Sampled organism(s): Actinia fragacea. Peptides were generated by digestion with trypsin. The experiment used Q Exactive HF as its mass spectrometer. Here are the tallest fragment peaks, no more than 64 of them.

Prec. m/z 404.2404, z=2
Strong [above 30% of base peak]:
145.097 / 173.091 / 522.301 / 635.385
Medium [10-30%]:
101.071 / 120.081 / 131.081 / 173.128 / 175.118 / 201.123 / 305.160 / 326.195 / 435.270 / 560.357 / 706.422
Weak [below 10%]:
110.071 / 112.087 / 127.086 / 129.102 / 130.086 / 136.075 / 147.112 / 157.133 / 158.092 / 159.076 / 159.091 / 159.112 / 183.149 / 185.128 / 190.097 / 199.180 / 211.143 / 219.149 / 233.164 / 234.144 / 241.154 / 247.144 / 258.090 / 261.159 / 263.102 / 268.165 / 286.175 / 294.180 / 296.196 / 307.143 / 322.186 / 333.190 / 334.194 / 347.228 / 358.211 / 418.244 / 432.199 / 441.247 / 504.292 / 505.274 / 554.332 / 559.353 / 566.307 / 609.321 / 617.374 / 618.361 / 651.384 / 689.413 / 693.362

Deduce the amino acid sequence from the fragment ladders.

For the precursor at m/z 404.2404 in charge state 2+, the neutral mass is 806.466 Da.

Beginning at water plus a proton (19.018), read the y ions from the C-terminus:
y1 175.118: +156.100 = R
y2 322.186: +147.068 = F
y3 435.270: +113.084 = L/I
y4 522.301: +87.031 = S
y5 635.385: +113.084 = L/I
y6 706.422: +71.037 = A
Step from the final y ion to the whole peptide (MH+): 101.05 = T

Stepping through the b ions from the N-terminus, beginning from a proton (1.007):
b2 173.091: +172.084 = perhaps A + T (order unknown)
b3 286.175: +113.084 = L/I

The matched peptide reads TALSIFR and has a calculated mass of 806.465 Da. Caveat: nothing in these steps tells L from I.

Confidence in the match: 0.99
Annotation: {"R-NH3 immonium": 112.087, "F immonium": 120.081, "a2": 145.097, "AL-CO internal": 157.133, "y1-NH3": 158.092, "b2": 173.091, "LS-CO internal": 173.128, "y1": 175.118, "AL internal": 185.128, "LS internal": 201.123, "IF-CO internal": 233.164, "IF internal": 261.159, "b3-H2O": 268.165, "b3": 286.175, "y2-NH3": 305.160, "y2": 322.186, "y3-NH3": 418.244, "y3": 435.270, "y4-H2O": 504.292, "y4-NH3": 505.274, "y4": 522.301, "y5-H2O": 617.374, "y5-NH3": 618.361, "y5": 635.385, "y6": 706.422}